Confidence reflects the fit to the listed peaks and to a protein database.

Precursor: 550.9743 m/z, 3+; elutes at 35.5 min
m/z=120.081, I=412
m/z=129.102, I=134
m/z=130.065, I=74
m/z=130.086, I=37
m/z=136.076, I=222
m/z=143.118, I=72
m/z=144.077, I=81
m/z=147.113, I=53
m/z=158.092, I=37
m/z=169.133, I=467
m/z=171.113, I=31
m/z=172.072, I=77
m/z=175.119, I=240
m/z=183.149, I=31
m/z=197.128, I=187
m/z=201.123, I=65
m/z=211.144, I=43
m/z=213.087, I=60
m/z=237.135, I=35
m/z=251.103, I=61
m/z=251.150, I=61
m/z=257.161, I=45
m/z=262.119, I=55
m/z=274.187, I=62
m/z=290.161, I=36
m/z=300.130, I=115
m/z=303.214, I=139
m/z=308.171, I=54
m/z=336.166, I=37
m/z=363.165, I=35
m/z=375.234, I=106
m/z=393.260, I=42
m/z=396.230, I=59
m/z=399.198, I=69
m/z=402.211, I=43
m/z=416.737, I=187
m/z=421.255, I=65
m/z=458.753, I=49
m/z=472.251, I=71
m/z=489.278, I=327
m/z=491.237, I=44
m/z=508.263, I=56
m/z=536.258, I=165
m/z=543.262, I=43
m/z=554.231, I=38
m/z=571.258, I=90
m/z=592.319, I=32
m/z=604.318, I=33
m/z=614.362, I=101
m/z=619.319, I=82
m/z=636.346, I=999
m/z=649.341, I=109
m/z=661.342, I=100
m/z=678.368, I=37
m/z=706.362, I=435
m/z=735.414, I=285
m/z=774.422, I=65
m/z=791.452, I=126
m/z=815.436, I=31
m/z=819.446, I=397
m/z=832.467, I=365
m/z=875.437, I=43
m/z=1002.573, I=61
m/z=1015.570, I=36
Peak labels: 175.12 (y(1) +R), 274.19 (y(2) +V), 375.23 (y(3) +T), 489.28 (y(4) +N), 636.35 (y(5) +F), 735.41 (y(6) +V), 832.47 (y(7) +P), 416.74 (y(7)++), 1002.57 (y(9) +GL), 172.07 (b(2) +(cam)-GG), 300.13 (b(3) +Q), 399.20 (b(4) +V), 536.26 (b(5) +H), 649.34 (b(6) +L), 706.36 (b(7) +G), 819.45 (b(8) +L), 458.75 (b(9)++ +P), 1015.57 (b(10) +V), 158.09 (y(1)-NH3), 257.16 (y(2)-NH3), 472.25 (y(4)-NH3), 619.32 (y(5)-NH3), 815.44 (y(7)-NH3), 144.08 (a(2)), 508.26 (a(5)), 678.37 (a(7)), 791.45 (a(8)), 143.12 (LG-CO internal), 169.13 (PV-CO internal), 171.11 (LG internal), 183.15 (LP-CO internal), 197.13 (PV internal), 201.12 (TV internal), 211.14 (LP internal), 237.14 (VH internal), 251.15 (HL internal), 262.12 (FN internal), 308.17 (HLG internal), 363.17 (FNT internal), 421.26 (HLGL internal), 120.08 (immonium F)
Putative peptide: (cam)-GGQVHLGLPVFNTVR, 70% / anything else, 30%

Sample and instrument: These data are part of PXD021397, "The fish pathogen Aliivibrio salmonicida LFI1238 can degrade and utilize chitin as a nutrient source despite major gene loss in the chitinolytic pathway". Organism of origin: Aliivibrio salmonicida LFI1238. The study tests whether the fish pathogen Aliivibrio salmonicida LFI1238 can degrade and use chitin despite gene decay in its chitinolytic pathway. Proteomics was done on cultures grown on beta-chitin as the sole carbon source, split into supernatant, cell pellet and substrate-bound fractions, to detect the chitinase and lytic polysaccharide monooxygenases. The protein sample was treated with trypsin for digestion. Acquisition: HCD on Q Exactive.